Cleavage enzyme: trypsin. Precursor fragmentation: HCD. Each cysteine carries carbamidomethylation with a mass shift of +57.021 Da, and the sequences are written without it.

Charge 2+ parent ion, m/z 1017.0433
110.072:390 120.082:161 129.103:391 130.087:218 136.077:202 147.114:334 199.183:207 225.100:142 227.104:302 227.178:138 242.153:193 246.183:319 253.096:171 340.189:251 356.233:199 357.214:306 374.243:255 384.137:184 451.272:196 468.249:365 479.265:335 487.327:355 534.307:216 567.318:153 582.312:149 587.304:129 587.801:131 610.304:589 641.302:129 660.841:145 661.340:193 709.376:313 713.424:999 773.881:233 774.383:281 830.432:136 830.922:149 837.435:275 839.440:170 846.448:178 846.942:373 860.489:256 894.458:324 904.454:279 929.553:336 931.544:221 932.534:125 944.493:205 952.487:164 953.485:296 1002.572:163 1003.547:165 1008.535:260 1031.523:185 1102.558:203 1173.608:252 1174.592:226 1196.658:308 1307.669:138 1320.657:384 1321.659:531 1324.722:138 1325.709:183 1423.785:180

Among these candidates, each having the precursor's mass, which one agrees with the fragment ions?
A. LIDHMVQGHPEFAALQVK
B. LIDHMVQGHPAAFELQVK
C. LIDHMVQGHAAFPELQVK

C
How many b and y ions does each candidate match? 18 for A, 18 for B and 24 for C.

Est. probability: 99%
Fragment ions:
147.114 y1
246.183 y2
374.243 y3
487.327 y4
713.424 y6
860.489 y7
931.544 y8
1002.572 y9
1196.658 y11
1324.722 y12
1423.785 y13
846.448 y15^2
227.178 b2
479.265 b4
610.304 b5
709.376 b6
837.435 b7
894.458 b8
1031.523 b9
1102.558 b10
1173.608 b11
587.304 b11^2
1320.657 b12
660.841 b12^2
773.881 b14^2
830.432 b15^2
129.103 y1-18
130.087 y1-17
356.233 y3-18
357.214 y3-17
1307.669 y12-17
199.183 a2
451.272 a4
582.312 a5
1008.535 p-17^2
225.100 DH-28 internal
227.104 PE internal
242.153 LQ internal
253.096 DH internal
340.189 PEL internal
384.137 DHM internal
468.249 PELQ internal
567.318 PELQV internal
110.072 Imm-H
120.082 Imm-F
587.801 b11^2 13C
661.340 b12^2 13C
774.383 b14^2 13C
1321.659 b12 13C